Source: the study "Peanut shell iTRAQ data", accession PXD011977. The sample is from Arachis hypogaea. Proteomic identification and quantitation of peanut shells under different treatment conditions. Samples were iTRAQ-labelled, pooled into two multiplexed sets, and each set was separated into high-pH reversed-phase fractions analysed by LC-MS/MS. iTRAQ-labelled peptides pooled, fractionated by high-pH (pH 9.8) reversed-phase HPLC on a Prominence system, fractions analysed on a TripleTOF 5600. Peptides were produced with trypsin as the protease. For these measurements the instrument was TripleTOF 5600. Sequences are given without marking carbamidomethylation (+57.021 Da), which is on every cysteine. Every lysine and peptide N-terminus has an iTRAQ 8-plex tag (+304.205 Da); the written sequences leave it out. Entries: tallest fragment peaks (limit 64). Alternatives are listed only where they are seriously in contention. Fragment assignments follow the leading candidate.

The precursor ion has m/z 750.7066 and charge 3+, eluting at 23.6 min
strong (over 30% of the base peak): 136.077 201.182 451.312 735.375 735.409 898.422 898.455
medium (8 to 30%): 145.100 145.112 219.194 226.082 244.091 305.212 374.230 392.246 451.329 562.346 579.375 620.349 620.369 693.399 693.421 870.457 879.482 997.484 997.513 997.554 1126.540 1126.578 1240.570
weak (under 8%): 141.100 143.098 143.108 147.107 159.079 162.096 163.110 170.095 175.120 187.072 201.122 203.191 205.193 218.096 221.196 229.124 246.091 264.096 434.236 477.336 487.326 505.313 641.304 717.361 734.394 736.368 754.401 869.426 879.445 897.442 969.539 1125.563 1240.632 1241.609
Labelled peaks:
451.31	y1
579.38	y2
693.42	y3
879.48	y5
392.25	b1
620.35	b3
735.38	b4
898.46	b5
997.51	b6
1126.54	b7
562.35	y2-NH3
487.33	b2-H2O
717.36	b4-H2O
477.34	a2
1125.56	precursor(2+)
187.07	internal GE
218.10	internal NM-CO
226.08	internal EN-H2O
244.09	internal EN
246.09	internal NM
136.08	Imm-Y
305.21	intact tag
Candidates:
1) SLDDYVENMGENQK, very strong, 99%
Modifications: only the fixed ones; Share of listed intensity explained: 50%; Bond coverage: 10 of 13; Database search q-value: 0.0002; Precursor neutral mass: 2249.098 Da; Stretches of unproven order: L2-D3, N8-M9, G10-E11